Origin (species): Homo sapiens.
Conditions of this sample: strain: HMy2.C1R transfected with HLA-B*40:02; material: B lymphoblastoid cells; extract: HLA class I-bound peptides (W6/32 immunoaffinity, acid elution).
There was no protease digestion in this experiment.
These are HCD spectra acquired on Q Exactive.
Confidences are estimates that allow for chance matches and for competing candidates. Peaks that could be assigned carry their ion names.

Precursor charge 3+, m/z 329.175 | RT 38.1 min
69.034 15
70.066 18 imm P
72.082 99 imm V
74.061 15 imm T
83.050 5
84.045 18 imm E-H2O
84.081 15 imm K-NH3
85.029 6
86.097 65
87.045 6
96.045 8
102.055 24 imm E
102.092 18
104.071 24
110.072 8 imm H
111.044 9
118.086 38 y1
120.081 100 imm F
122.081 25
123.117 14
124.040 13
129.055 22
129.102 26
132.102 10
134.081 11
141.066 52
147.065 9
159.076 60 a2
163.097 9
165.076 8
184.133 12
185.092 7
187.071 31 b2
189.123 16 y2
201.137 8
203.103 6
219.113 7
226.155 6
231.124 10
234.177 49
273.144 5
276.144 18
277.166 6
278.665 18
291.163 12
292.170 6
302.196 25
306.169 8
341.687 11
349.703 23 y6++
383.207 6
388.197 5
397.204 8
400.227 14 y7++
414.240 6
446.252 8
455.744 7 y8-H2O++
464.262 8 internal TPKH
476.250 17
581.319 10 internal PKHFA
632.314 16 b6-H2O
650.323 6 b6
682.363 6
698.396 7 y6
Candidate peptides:
#1 GETPKHFAV | almost certain
Mods: none; Elemental formula: C45H68N12O13; Calculated mass: 984.5029 Da; Explained intensity: 46%; Species: Homo sapiens; Precursor neutral mass: 984.503 Da; Residues the ladder does not order: G1-E2, P4-H6